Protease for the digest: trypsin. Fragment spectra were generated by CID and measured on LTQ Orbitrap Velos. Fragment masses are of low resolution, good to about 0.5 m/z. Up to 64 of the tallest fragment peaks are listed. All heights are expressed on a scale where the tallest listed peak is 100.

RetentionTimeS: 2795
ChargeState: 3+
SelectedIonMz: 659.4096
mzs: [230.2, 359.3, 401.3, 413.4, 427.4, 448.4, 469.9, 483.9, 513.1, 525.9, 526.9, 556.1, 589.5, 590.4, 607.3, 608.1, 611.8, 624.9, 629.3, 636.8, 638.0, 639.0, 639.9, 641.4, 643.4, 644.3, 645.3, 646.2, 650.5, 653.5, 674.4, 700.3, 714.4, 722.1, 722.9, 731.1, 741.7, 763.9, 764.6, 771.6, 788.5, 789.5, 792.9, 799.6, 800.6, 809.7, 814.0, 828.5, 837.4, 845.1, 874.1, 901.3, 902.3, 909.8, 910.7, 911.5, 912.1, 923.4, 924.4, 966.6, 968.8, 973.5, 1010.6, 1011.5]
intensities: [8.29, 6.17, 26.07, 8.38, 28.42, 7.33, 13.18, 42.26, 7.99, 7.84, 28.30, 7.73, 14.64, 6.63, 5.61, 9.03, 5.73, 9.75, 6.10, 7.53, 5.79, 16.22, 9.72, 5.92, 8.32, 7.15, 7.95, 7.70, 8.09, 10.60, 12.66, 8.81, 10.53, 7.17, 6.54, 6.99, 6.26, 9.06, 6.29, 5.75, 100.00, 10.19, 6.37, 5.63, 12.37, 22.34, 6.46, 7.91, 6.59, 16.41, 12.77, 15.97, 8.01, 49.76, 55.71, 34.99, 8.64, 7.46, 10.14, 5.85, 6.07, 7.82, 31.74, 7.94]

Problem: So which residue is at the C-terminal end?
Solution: The residue is arginine (R).

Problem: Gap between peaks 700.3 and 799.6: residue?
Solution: Delta = 99.3; match: valine (V) (residue mass 99.1).

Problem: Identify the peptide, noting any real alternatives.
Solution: (+229.16)-EHK(+229.16)LPNVALDLLR
How sure: 99%
Other contenders: none in contention

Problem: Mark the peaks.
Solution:
| m/z | ion |
|---|---|
| 359.3 | b1 |
| 401.3 | y3 |
| 427.4 | b3(2+) |
| 483.9 | b4(2+) |
| 589.5 | b6(2+) |
| 629.3 | y5 |
| 639.0 | b7(2+) |
| 653.5 | precursor-H2O(3+) |
| 674.4 | b8(2+) |
| 700.3 | y6 |
| 731.1 | b9(2+) |
| 788.5 | b10(2+) |
| 799.6 | y7 |
| 800.6 | y12-H2O(2+) |
| 809.7 | y12(2+) |
| 845.1 | b11(2+) |
| 966.6 | b4 |
| 1010.6 | y9 |
| 1011.5 | y9 iso1 |

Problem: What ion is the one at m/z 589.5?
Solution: m/z 589.5: b6(2+), the first 6 residues (EHKLPN), charge 2+.

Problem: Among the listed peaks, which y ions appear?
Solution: y3, y5, y6, y7, y9 and y12.

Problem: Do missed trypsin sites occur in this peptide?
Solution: Yes; the enzyme missed 1, after K3.

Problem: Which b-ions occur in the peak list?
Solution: b1, b3, b4, b6, b7, b8, b9, b10 and b11.